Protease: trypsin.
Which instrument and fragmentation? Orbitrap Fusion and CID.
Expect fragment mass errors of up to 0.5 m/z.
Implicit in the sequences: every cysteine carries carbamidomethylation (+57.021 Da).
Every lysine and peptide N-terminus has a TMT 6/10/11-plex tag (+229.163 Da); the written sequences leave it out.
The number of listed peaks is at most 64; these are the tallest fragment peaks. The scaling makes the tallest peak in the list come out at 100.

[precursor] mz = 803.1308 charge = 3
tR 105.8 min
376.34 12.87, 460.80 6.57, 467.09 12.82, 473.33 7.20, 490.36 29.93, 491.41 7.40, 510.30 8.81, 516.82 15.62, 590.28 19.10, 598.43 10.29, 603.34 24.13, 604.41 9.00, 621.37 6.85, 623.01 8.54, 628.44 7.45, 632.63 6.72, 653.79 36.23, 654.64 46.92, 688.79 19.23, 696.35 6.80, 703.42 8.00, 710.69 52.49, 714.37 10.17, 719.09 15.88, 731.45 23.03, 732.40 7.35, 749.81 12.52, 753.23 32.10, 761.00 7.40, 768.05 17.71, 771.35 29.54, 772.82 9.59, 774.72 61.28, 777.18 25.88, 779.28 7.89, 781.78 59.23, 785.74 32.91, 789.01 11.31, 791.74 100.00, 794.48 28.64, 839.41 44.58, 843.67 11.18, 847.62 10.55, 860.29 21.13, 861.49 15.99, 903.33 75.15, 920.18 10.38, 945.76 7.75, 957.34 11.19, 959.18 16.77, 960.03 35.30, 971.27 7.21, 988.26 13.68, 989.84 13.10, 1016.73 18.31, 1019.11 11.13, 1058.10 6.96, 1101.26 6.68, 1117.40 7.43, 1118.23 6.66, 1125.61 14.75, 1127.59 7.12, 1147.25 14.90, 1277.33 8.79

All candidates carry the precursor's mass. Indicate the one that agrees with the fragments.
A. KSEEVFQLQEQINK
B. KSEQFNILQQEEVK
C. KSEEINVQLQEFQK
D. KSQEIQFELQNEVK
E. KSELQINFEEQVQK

A - KSEEVFQLQEQINK.

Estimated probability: 99%
Explained peaks:
* 903.33 = b11^2+
* 774.72 = b9^2+
* 710.69 = b8^2+
* 839.41 = b10^2+
* 653.79 = b7^2+
* 960.03 = b12^2+
* 490.36 = y2
* 603.34 = y3
* 731.45 = y4
* 860.29 = y5
* 688.79 = y9^2+
* 1016.73 = b13^2+
* 376.34 = y1
* 467.09 = b4^2+
* 714.37 = y4-NH3
* 604.41 = y3 iso1
* 491.41 = y2 iso1
* 732.40 = y4 iso1
* 473.33 = y2-NH3